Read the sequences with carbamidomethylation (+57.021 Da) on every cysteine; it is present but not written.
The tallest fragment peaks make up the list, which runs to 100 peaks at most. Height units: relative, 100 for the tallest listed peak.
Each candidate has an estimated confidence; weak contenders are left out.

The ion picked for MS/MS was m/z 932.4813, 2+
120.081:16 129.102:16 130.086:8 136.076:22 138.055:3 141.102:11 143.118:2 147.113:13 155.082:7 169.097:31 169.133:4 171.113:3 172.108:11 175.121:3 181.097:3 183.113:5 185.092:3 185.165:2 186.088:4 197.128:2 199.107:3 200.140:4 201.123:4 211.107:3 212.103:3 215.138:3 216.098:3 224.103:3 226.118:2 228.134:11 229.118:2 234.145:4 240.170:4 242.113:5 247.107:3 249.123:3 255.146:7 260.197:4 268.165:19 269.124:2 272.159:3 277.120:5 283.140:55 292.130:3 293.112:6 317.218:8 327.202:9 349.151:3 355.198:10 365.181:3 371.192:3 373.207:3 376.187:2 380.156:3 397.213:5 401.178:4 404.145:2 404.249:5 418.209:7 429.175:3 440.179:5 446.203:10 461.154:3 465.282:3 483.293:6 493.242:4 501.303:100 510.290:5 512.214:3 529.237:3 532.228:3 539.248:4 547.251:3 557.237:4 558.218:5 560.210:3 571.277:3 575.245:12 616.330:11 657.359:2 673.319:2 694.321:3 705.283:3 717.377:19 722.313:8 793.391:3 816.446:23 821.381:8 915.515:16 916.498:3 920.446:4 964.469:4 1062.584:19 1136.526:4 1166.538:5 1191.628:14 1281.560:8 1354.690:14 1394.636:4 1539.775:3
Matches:
1. INPGQYEFVVTDPSGLK (confident, 99%)
Theoretical neutral mass: 1862.9414 Da | Precursor mass error: +3.5 ppm | Explained intensity: 67% | Organism: Treponema denticola | Precursor neutral mass: 1862.948 Da
Assigned peaks: immonium F at 120.08 | y1-H2O at 129.10 | y1-NH3 at 130.09 | immonium Y at 136.08 | internal GL-CO at 143.12 | y1 at 147.11 | internal PG at 155.08 | internal GL at 171.11 | internal VT-H2O at 183.11 | internal PS at 185.09 | internal GQ at 186.09 | a2 at 200.14 | internal VT at 201.12 | b2-NH3 at 211.11 | internal NP at 212.10 | internal PSG-H2O at 224.10 | b2 at 228.13 | internal PSG at 242.11 | internal EF-CO at 249.12 | y2 at 260.20 | internal NPG at 269.12 | internal EF at 277.12 | internal PGQ at 283.14 | internal QY at 292.13 | internal YE at 293.11 | y3 at 317.22 | internal GQY at 349.15 | internal PSGL at 355.20 | b4-NH3 at 365.18 | internal EFV at 376.19 | y4 at 404.25 | internal YEF at 440.18 | internal PGQY at 446.20 | y5-H2O at 483.29 | b5-NH3 at 493.24 | y5 at 501.30 | internal YEFV at 539.25 | internal PGQYE at 575.25 | y6 at 616.33 | y7 at 717.38 | internal PGQYEF at 722.31 | y8 at 816.45 | y9 at 915.52 | y10 at 1062.58 | y11 at 1191.63 | y12 at 1354.69 | y14 at 1539.78

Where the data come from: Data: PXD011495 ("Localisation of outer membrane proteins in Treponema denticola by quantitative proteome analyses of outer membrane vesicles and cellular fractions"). Sample source (organism): Treponema denticola ATCC 35405. Conditions of this sample: strain: ATCC 35405. The proteins had been digested by trypsin. The experiment used Q Exactive as its mass spectrometer.